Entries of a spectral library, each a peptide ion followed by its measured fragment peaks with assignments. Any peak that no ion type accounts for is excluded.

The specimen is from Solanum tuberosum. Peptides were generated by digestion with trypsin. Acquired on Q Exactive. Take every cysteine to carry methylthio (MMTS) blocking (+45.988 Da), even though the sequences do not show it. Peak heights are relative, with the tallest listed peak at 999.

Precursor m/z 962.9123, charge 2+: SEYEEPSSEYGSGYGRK
1287.596 999 y12
136.077 693 imm(Y)
217.083 470 b2
293.114 440 internal EY
380.146 284 b3
422.156 252 internal EYE
887.437 228 y8
644.301 210 y12^2+
724.373 208 y7
509.188 189 b4
265.119 155 internal EY-28
189.088 142 a2
1416.639 121 y13
259.093 117 internal EE
1103.511 113 y10
1190.545 112 y11
1269.579 96 y12-18
278.114 83 internal GYG
1016.479 80 y9
491.178 75 b4-18
854.876 74 y15^2+
360.231 73 y3
362.133 63 b3-18
667.351 62 y6
638.230 61 b5
481.193 57 a4
102.056 54 imm(E)
401.167 53 internal EPSS
1545.686 50 y14
404.144 49 internal EYE-18
699.818 49 y13-18^2+
Chance of being right: 99%

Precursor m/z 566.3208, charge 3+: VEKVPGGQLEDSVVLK
129.101 999 y1-18
201.123 482 a2
789.435 460 y7
147.113 438 y1
456.284 351 b4
660.393 344 y6
357.214 333 b3
340.164 307 internal PGGQ
902.519 258 y8
229.119 253 b2
545.371 253 y5
359.264 233 y3
102.056 208 imm(E)
795.437 188 b8
621.341 143 y12^2+
302.135 123 internal DSV
284.124 119 internal DSV-18
401.204 113 internal DSVV
1241.674 109 y12
438.267 100 b4-18
339.201 93 b3-18
771.427 88 y7-18
Chance of being right: 99%

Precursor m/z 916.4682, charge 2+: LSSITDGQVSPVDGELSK
931.474 999 y9
270.146 934 b3-18
844.441 850 y8
533.294 583 y5
1030.542 445 y10
201.124 342 b2
648.319 325 y6
1215.621 276 y12
1431.698 257 y14
234.145 256 y2
347.230 212 y3
288.156 211 b3
1330.648 162 y13
498.218 150 internal PVDGE
312.156 147 internal PVD
402.165 142 internal TDGQ
399.188 132 internal SPVD
147.112 132 y1
215.138 117 internal IT
389.202 100 internal SSIT
611.303 98 internal PVDGEL
913.461 79 y9-18
197.129 79 internal PV
784.380 77 b8-18
826.429 72 y8-18
1141.579 69 y11-17
476.274 56 y4
802.395 54 b8
617.312 53 b6
Chance of being right: 99%

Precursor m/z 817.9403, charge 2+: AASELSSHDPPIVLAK
737.491 999 y7
898.390 677 b9
129.102 601 y1-18
218.151 495 y2
147.113 437 y1
1205.581 271 b12
1304.650 207 b13
430.303 166 y4
359.162 164 b4
546.752 158 b11^2+
407.263 149 internal PPIV
230.116 148 b3
454.231 147 b5-18
1163.640 142 y11
852.510 127 y8
185.128 123 internal LA
520.347 121 internal PPIVL
217.083 121 internal SE
498.224 120 b10^2+
989.574 113 y9
995.445 112 b10
110.073 95 imm(H)
472.243 92 b5
783.363 91 b8
880.382 90 b9-18
115.088 84 a2
308.197 84 internal PPI
330.165 84 internal SEL
591.386 83 internal PPIVLA
253.094 76 internal HD
Chance of being right: 99%

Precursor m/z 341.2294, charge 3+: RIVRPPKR
175.120 999 y1
497.320 620 y4
400.267 290 y3
335.554 273 precursor-17^3+
369.261 249 b3
424.284 216 b7^2+
508.336 189 b4-17
157.107 181 y1-18
263.185 179 b4^2+
433.292 168 y7^2+
270.193 164 b2
466.314 120 internal IVRP
158.091 113 y1-17
735.462 89 y6-17
242.197 79 a2
383.240 73 y3-17
424.776 65 y7-17^2+
253.168 65 b2-17
636.389 58 y5-17
415.770 57 b7-17^2+
376.748 57 y6^2+
352.235 51 b3-17
479.311 43 y4-18
848.549 38 y7-17
303.217 35 y2
256.178 35 internal VR
Chance of being right: 99%